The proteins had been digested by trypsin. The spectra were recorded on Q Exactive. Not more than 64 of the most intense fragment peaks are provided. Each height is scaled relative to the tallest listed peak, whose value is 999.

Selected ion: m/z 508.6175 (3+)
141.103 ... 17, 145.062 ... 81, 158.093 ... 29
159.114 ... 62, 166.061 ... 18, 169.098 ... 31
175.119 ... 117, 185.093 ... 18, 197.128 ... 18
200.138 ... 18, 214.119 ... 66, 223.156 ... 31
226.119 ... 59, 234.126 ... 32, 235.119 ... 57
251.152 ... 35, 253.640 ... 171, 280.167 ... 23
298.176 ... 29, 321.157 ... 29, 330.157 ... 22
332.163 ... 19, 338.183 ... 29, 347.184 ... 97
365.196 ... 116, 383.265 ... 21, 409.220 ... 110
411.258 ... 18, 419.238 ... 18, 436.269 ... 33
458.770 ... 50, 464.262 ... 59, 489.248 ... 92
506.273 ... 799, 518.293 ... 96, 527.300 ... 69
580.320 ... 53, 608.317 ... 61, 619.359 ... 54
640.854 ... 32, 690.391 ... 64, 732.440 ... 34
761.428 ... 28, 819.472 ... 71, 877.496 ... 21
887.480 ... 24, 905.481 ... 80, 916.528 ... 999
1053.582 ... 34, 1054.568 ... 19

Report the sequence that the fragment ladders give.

The precursor sits at m/z 508.6175 with charge 3+, so the neutral mass is 1522.831 Da.

From the C-terminus, the y series, with water plus one proton (19.018) as its origin:
y1 175.119: +156.101 = R
y2 338.183: +163.064 = Y
y3 409.220: +71.037 = A
y4 506.273: +97.053 = P
y5 619.359: +113.086 = L/I
y6 732.440: +113.081 = L/I
y7 819.472: +87.032 = S
y8 916.528: +97.056 = P
y9 1053.582: +137.054 = H
Whole peptide (MH+) minus the last y ion: 470.26 = an unresolved gap

b ladder as read from the N-terminus, with a proton (1.007) as the base:
b2 145.062: +144.055 = a gap that could be G + S
b ion 608.317: +463.255 = an unresolved gap
b ion 905.481: +297.164 = an unresolved gap

Joining the ladders at b 145.062 and y 1053.582: 326.20 = an unresolved gap

Partial sequence: <gap 144.055><gap 326.20>HPSLLPAYR. L is written for L/I.

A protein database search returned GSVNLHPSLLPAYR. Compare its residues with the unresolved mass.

The gap of 144.055 is GS, calculated 144.053.
The gap of 326.20 is VNL, calculated 326.195.
Peptide mass: 1522.826 Da (calculated).

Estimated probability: 0.99
What each peak is: [(175.119, "y1 +R"), (338.183, "y2 +Y"), (409.220, "y3 +A"), (506.273, "y4 +P"), (253.640, "y4++"), (619.359, "y5 +L"), (732.440, "y6 +L"), (819.472, "y7 +S"), (916.528, "y8 +P"), (458.770, "y8++"), (1053.582, "y9 +H"), (527.300, "y9++"), (640.854, "y11++ +NL"), (690.391, "y12++ +V"), (145.062, "b2 +GS"), (608.317, "b6"), (905.481, "b9 +PSL"), (158.093, "y1-NH3"), (321.157, "y2-NH3"), (489.248, "y4-NH3"), (518.293, "y9-H2O++"), (226.119, "b3-H2O"), (887.480, "b9-H2O"), (580.320, "a6"), (877.496, "a9"), (141.103, "int(PA-CO)"), (169.098, "int(PA)"), (185.093, "int(PS)"), (214.119, "int(VN)"), (223.156, "int(LH-CO)"), (235.119, "int(HP)"), (251.152, "int(LH)"), (280.167, "int(PSL-H2O)"), (298.176, "int(PSL)"), (332.163, "int(PAY)"), (365.196, "int(NLH)"), (411.258, "int(PSLL)"), (464.262, "int(VNLH)")]